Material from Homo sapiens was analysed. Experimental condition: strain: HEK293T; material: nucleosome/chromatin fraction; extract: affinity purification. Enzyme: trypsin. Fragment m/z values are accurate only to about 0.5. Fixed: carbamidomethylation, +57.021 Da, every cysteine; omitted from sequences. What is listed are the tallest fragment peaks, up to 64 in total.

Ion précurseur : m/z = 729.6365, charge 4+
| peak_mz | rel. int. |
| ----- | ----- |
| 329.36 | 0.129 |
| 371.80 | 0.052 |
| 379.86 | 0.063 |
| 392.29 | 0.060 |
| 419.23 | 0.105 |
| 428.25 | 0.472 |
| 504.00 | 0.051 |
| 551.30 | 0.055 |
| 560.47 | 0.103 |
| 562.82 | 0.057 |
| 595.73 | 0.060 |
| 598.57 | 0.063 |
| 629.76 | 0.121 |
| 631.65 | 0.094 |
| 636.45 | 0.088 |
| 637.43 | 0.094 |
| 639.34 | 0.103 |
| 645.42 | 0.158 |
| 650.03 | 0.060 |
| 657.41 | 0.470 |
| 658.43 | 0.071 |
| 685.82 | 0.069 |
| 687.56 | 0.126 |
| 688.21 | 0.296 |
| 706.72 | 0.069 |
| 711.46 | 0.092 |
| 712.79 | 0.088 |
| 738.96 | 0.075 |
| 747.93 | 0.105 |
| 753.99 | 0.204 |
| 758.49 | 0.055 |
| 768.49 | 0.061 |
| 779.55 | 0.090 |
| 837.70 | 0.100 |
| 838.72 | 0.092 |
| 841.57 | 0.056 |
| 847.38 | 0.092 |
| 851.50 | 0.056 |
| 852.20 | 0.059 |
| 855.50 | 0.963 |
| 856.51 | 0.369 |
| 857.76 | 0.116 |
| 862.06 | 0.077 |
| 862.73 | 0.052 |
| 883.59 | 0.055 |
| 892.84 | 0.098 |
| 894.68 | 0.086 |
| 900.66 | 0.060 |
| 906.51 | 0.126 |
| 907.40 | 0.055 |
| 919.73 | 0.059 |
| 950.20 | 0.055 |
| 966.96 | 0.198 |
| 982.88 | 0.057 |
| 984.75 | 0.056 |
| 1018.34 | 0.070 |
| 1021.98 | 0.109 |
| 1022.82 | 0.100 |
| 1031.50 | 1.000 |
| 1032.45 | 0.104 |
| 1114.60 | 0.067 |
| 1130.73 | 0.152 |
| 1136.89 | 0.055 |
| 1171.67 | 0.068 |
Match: AKQDVIEVIEKAHNNELEPTPGNTLR (fairly confident)
PTMs: none
Theoretical neutral mass: 2914.5148 Da
Error: +0.7 ppm
Protein: DNA-directed RNA polymerase II subunit RPB1 (POLR2A, P24928)
Location: 709-734
Protein's organism: Homo sapiens
Stretches of unproven order: A1-K2, Q3-E7, I9-L17, G22-R26
Identified fragments:
560.47 y5
657.41 y6
329.36 y6^2+
758.49 y7
379.86 y7^2+
855.50 y8
428.25 y8^2+
711.46 y19^3+
906.51 y24^3+
883.59 b8
966.96 b17^2+
1031.50 b18^2+
753.99 b20^3+
639.34 y6-18
637.43 b6-18
779.55 b14-18^2+
658.43 y6 M+1
856.51 y8 M+1